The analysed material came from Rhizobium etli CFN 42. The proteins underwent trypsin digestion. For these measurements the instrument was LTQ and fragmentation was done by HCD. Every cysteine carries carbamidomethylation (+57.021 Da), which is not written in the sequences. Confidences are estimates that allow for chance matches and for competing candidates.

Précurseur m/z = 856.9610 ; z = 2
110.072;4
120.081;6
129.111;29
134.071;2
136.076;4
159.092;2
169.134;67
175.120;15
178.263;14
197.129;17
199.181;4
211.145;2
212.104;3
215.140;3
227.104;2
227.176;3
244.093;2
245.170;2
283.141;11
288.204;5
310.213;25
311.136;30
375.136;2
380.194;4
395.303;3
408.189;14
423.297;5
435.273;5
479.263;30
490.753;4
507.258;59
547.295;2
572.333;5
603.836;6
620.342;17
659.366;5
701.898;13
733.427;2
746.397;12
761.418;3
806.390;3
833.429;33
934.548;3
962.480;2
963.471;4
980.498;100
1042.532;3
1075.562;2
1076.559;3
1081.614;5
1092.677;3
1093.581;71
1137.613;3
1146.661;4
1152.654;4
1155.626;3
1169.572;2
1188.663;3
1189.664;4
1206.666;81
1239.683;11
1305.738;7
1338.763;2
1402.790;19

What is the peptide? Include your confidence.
{"(-17.03)-QAGAPVLIFSSSHFLR": "99%"}

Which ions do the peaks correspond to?
980.498  y8+
1206.666  y10+
1093.581  y9+
169.134  int(PV-CO)
507.258  b6+
833.429  y7+
311.136  b4+
479.263  a6+
310.213  int(PVL)
1402.790  y12+
197.129  int(PV)
620.342  b7+
175.120  y1+
408.189  b5+
701.898  y12++
746.397  y6+
283.141  a4+
1305.738  y11+
603.836  y10++
120.081  immonium F
423.297  int(PVLI)
659.366  y5+
288.204  y2+
435.273  y3+
572.333  y4+
490.753  y8++
380.194  a5+
199.181  int(LI-CO)
110.072  immonium H
963.471  y8-NH3+
1189.664  y10-H2O+ M+1
212.104  a3+
1076.559  y9-NH3+
227.176  int(LI)
1188.663  y10-H2O+
547.295  y9++
733.427  b8+
962.480  y8-H2O+
1075.562  y9-H2O+

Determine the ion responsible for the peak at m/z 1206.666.
The ion observed at m/z 1206.666 is y10+. It represents the last 10 residues (LIFSSSHFLR), charge 1+.

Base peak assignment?
The signal at m/z 980.498 corresponds to y8+, namely the last 8 residues (FSSSHFLR), charge 1+.

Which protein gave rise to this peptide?
Probable phosphoglycerate mutase protein (RHE_CH00893, Q2KBT2), residues 134 to 149.

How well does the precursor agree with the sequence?
With a calculated m/z of 856.9596, the error comes to +1.7 ppm.